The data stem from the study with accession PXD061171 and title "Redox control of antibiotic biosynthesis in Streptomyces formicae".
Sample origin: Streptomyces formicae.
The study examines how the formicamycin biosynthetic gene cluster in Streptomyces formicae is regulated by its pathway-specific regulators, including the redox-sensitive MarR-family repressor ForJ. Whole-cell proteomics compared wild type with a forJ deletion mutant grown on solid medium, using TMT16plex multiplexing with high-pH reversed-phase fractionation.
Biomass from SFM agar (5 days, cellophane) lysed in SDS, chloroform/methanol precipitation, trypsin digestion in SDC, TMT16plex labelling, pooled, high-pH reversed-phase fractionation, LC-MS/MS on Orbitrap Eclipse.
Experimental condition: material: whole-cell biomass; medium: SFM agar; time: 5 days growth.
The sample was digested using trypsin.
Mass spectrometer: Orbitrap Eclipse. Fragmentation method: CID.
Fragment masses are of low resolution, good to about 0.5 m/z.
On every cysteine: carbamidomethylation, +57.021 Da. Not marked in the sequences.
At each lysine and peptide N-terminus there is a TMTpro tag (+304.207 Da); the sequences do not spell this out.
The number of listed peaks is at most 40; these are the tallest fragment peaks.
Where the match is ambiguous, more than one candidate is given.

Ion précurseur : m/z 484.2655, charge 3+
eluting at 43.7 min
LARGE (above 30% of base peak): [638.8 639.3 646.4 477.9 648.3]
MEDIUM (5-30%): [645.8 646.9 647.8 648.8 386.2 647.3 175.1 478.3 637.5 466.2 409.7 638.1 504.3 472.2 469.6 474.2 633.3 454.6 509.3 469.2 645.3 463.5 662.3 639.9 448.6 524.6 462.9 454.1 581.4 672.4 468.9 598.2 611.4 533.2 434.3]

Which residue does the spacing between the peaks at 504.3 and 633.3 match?
With a residue mass of 129.0, glutamate (E) matches the gap of 129.0.

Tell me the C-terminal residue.
Arginine, R.

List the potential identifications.
ERVEEITDR (almost certain, 99%)

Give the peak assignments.
b8^2 (638.8), y1 (175.1), prec-18^3 (478.3), b4^2 (409.7), y4 (504.3), b5^2 (474.2), y5 (633.3), y8^2 (509.3), b7^2 (581.4), b3-17 (672.4), b1 (434.3)